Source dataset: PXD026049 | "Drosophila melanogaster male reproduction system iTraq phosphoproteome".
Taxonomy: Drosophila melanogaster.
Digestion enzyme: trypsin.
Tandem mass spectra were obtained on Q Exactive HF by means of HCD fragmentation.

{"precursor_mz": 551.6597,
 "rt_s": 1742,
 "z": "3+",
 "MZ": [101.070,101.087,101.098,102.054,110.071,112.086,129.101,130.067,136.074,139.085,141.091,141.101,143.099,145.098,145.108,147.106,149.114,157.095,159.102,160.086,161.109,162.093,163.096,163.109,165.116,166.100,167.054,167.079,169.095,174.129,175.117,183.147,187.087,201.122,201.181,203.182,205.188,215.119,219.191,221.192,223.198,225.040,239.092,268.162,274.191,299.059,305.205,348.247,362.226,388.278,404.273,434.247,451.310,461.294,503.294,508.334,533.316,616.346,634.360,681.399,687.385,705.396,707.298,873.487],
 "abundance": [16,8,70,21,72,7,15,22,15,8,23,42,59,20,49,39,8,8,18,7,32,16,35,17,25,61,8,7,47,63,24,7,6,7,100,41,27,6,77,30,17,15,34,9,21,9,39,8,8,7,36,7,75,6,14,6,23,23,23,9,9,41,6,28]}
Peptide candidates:
1) (itraq8)-VETAPAVETK(itraq8) - near certain, 99%
Elemental formula: C59[13C]14H125N17[15N]2O23 | Calculated mass: 1651.9606 Da | Matched intensity: 20% | Backbone bonds with an ion: 7 of 9 | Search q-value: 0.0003 | Observed mass: 1651.957 Da
Fragment ions: 451.310 -> y1 | 681.399 -> y3 | 404.273 -> b1 | 533.316 -> b2 | 634.360 -> b3 | 705.396 -> b4 | 873.487 -> b6 | 616.346 -> b3-H2O | 687.385 -> b4-H2O | 102.054 -> E immonium | 305.205 -> whole tag